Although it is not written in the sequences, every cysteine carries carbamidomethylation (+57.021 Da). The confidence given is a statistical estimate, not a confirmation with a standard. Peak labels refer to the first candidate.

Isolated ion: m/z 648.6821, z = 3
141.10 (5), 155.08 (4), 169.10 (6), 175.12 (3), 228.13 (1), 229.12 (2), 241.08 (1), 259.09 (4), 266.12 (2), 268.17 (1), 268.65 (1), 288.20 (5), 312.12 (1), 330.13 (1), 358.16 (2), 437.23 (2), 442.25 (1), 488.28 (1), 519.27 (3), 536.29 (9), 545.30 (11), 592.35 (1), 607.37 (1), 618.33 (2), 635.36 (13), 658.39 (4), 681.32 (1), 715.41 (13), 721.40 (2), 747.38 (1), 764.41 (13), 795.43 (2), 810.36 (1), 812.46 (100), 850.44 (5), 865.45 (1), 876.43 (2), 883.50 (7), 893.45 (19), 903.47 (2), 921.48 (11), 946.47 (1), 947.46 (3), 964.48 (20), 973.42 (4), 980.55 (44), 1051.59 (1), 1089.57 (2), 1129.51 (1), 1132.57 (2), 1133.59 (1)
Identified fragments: {"175.12": "y1+", "288.20": "y2+", "488.28": "y4+", "545.30": "y5+", "658.39": "y6+", "715.41": "y7+", "812.46": "y8+", "883.50": "y9+", "442.25": "y9++", "980.55": "y10+", "1051.59": "y11+", "266.12": "b2+", "437.23": "b3+", "536.29": "b4+", "268.65": "b4++", "635.36": "b5+", "764.41": "b6+", "893.45": "b7+", "964.48": "b8+", "1132.57": "b10+", "795.43": "y8-NH3+", "519.27": "b4-NH3+", "618.33": "b5-NH3+", "747.38": "b6-NH3+", "876.43": "b7-NH3+", "946.47": "b8-H2O+", "947.46": "b8-NH3+", "607.37": "a5+", "865.45": "a7+", "141.10": "internal AP-CO", "155.08": "internal PG", "169.10": "internal AP", "228.13": "internal GLG", "229.12": "internal VE", "241.08": "internal EE-H2O", "259.09": "internal EE", "268.17": "internal PGL", "312.12": "internal EEA-H2O", "330.13": "internal EEA", "358.16": "internal VEE"}
Candidate peptides:
1. HQK(carb)VVEEAPAPGLGAELR [highly likely, 90%]
Mods: carbamylation on K3
Molecular formula: C84H138N26O27
Intensity explained: 91%
Bond coverage: 15 of 17
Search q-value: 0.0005
Observed mass: 1943.024 Da

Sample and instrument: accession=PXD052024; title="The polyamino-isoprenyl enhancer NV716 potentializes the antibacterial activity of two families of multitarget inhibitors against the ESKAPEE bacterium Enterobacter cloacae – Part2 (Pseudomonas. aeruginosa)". The material is from Pseudomonas aeruginosa BWHPSA046. The sample: strain: PAO1; material: total cell lysate; extract: streptavidin enrichment of desthiobiotin-clicked proteins. The proteins had been digested by trypsin. Data acquired on Q Exactive Plus. Processing: isotope clusters collapsed and converted to charge 1; other peaks left as measured.